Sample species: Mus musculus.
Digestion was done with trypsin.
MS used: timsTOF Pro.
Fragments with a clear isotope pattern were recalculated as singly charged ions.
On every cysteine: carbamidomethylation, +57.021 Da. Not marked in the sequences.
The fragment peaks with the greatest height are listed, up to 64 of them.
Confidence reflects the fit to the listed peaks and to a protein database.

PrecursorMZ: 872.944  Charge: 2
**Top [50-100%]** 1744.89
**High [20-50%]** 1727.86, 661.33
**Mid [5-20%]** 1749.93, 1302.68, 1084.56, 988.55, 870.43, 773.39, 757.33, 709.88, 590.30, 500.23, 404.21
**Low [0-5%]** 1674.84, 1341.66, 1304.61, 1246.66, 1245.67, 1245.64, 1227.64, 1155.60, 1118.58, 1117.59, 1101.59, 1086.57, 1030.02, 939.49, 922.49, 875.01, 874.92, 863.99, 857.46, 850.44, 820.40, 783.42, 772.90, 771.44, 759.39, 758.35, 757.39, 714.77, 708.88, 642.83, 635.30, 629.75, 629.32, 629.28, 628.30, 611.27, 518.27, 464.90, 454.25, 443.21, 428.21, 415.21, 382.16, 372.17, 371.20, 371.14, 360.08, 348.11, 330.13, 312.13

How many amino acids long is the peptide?
Number of residues: 14.

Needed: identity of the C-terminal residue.
Lysine, symbol K.

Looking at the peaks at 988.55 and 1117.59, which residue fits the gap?
The observed gap, 129.04, agrees with the residue mass of glutamate (E), 129.04.

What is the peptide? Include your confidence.
AEELGQELK(hib)AWQEK
Estimated confidence: 90%

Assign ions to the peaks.
mz,ion
404.21,y3
590.30,y4
661.33,y5
988.55,y7
1117.59,y8
1245.64,y9
1302.68,y10
772.90,y12++
330.13,b3
443.21,b4
500.23,b5
628.30,b6
757.33,b7
870.43,b8
1084.56,b9
1155.60,b10
1341.66,b11
857.46,y6-H2O
1227.64,y9-H2O
642.83,y10-H2O++
611.27,b6-NH3
1744.89,prec
372.17,internal EEL

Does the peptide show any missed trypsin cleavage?
None.

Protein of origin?
Nuclear mitotic apparatus protein 1 (Numa1, E9Q7G0), residues 1318 to 1331.

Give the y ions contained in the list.
y3, y4, y5, y7, y8, y9, y10 and y12.

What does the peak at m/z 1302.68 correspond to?
m/z 1302.68 represents y10, namely the last 10 residues (GQELKAWQEK), charge 1+.